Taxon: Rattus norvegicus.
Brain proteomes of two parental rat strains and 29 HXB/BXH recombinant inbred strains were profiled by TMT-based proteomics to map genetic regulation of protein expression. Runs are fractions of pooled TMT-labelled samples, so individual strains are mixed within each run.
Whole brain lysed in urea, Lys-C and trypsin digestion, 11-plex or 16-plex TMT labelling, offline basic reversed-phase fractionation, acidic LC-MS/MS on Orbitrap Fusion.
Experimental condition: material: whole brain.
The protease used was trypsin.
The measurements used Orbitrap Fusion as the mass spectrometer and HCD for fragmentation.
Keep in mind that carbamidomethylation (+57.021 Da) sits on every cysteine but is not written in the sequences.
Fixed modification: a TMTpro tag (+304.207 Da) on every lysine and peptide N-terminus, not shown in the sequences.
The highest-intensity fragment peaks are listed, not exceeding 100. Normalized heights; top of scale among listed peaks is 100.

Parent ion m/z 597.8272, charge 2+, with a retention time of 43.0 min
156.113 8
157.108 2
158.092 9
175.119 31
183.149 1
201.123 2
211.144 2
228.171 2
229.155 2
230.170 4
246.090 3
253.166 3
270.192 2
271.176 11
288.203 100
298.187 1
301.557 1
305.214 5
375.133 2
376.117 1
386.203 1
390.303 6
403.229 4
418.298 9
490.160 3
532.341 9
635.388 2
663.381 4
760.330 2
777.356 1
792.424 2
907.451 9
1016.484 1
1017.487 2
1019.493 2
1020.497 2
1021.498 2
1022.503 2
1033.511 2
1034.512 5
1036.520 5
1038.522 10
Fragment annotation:
y1: 175.12
y2: 288.20
y3: 403.23
y6: 777.36
b1: 418.30
b2: 532.34
b3: 663.38
b4: 792.42
b5: 907.45
y1-H2O: 157.11
y1-NH3: 158.09
y2-H2O: 270.19
y2-NH3: 271.18
y3-NH3: 386.20
y6-NH3: 760.33
a1: 390.30
a3: 635.39
int(NM): 246.09
int(NME): 375.13
int(MED): 376.12
int(NMED): 490.16
whole tag: 305.21
Best match: INMEDLR
P(correct): 99%
Other candidates: -
Modified residues: only the fixed ones; Molecular formula: C44[13C]7H88N12[15N]2O16S; Theoretical neutral mass: 1193.6399 Da; Precursor error: -0.0 ppm; Intensity explained: 79%; Bond coverage: 6 of 6; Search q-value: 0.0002; Protein: Septin (Septin6, A0A8I6AA08); Location: 281-287; Order not fixed by the main ion series: none